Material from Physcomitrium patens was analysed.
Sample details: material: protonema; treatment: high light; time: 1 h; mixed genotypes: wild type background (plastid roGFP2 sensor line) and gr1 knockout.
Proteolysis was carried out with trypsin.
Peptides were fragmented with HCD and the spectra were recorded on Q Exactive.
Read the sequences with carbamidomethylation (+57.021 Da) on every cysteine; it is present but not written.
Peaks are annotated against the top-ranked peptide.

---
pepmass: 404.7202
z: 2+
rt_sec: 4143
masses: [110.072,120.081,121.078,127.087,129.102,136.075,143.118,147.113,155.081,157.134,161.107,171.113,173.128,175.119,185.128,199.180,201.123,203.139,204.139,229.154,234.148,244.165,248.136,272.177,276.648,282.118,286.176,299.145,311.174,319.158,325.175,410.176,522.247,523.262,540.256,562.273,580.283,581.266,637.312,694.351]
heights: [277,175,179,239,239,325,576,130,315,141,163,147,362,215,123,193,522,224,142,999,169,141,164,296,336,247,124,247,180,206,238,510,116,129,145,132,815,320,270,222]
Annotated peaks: 229.154 -> y2 | 286.176 -> y3 | 282.118 -> b3 | 410.176 -> b4 | 523.262 -> b5 | 580.283 -> b6 | 562.273 -> b6-H2O | 110.072 -> immonium H
Rank 1: SGHQIGPL
Reliability: 0.95
Monoisotopic mass: 807.4239 Da | Error: +2.4 ppm | Intensity explained: 30% | Bonds covered: 4 of 7 | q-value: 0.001 | Measured neutral mass: 807.426 Da | Order not shown by the fragments: S1-H3, P7-L8